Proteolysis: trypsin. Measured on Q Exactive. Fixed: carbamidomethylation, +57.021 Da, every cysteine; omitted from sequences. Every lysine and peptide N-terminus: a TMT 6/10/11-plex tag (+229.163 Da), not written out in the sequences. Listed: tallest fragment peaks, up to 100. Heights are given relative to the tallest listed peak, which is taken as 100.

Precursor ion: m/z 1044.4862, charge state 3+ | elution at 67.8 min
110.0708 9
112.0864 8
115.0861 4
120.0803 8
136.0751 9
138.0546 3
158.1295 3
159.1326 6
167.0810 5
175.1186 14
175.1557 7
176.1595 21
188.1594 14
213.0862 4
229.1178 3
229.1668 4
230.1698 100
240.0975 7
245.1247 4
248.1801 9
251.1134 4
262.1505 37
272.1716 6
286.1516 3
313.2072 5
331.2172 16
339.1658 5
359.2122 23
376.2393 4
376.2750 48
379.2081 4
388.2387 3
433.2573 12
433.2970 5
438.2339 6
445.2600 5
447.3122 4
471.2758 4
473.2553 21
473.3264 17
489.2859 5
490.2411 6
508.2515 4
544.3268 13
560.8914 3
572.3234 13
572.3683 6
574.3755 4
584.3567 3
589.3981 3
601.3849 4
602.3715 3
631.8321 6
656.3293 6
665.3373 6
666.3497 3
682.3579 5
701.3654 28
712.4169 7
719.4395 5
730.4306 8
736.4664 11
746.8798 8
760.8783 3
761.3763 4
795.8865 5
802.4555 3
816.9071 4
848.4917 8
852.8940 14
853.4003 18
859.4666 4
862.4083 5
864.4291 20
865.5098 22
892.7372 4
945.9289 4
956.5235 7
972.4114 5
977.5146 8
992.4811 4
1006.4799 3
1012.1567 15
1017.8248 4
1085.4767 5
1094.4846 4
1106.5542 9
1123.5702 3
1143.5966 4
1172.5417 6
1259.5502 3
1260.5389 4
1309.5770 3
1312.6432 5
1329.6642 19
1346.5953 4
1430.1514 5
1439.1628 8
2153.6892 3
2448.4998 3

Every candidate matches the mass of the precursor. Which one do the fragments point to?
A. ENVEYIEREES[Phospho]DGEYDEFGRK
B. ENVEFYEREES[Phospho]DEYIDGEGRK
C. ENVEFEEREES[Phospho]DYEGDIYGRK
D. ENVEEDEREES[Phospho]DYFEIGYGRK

Candidate A. Per candidate, the matched b and y ions number 17 for A, 7 for B, 6 for C and 6 for D.

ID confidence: strong
Explained peaks: 112.0864 (imm R-NH3), 120.0803 (imm F), 136.0751 (imm Y), 229.1178 (int(VE)), 230.1698 (cleaved tag), 286.1516 (int(ER)), 331.2172 (a(1)), 359.2122 (b(1)), 376.2750 (y(1)), 433.2573 (y(5)++), 445.2600 (a(2)), 473.2553 (b(2)), 490.2411 (int(EFGR)), 544.3268 (a(3)), 572.3234 (b(3)), 572.3683 (y(3)-NH3), 589.3981 (y(3)), 631.8321 (b(8)++), 656.3293 (y(9)-H2O++), 665.3373 (y(9)++), 701.3654 (b(4)), 719.4395 (y(4)-NH3), 736.4664 (y(4)), 760.8783 (b(10)++), 761.3763 (b(10)++ iso1), 852.8940 (b(12)-H3PO4++), 853.4003 (b(12)-H3PO4++ iso1), 864.4291 (b(5)), 865.5098 (y(5)), 945.9289 (b(14)-H3PO4++), 977.5146 (b(6)), 1106.5542 (b(7)), 1143.5966 (y(7)), 1312.6432 (y(9)-NH3), 1329.6642 (y(9))